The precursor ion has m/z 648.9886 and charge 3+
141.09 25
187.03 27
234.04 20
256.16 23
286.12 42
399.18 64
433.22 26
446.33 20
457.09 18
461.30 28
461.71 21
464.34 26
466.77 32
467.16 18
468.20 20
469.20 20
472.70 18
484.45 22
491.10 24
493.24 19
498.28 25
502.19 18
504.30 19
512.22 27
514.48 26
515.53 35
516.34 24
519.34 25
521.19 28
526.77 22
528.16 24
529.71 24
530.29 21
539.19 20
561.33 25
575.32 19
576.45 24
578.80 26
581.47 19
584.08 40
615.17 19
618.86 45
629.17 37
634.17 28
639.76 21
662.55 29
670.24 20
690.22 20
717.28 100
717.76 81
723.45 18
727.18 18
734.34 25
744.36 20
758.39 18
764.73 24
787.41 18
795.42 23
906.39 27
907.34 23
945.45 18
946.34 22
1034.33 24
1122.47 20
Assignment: GEVLIPTNSQSEEEERK [very high, 99%]
Chemical formula: C80H133N23O33 | Calculated monoisotopic mass: 1943.9436 Da | Precursor mass error: +0.2 ppm | Backbone bonds with an ion: 6 of 16 | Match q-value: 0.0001 | Protein match: GDT1 family protein (Tery_2302, Q112P8) | Protein positions: 35-51 | Organism: Trichodesmium erythraeum | Residues whose order the peaks leave open: G1-E2, P6-Q10, S11-E12, E13-K17
Ion assignments: 690.22 = y5+; 906.39 = y7+; 717.28 = y12++; 187.03 = b2+; 286.12 = b3+; 399.18 = b4+; 512.22 = b5+; 561.33 = y4+ or y9++

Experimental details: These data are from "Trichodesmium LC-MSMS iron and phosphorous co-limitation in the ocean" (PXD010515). The sample was prepared from Trichodesmium erythraeum IMS101. The sample: strain: IMS101. Peptides were generated by digestion with trypsin. The measurements were made on Orbitrap Fusion. MS2 resolution: low (0.5 m/z tolerance).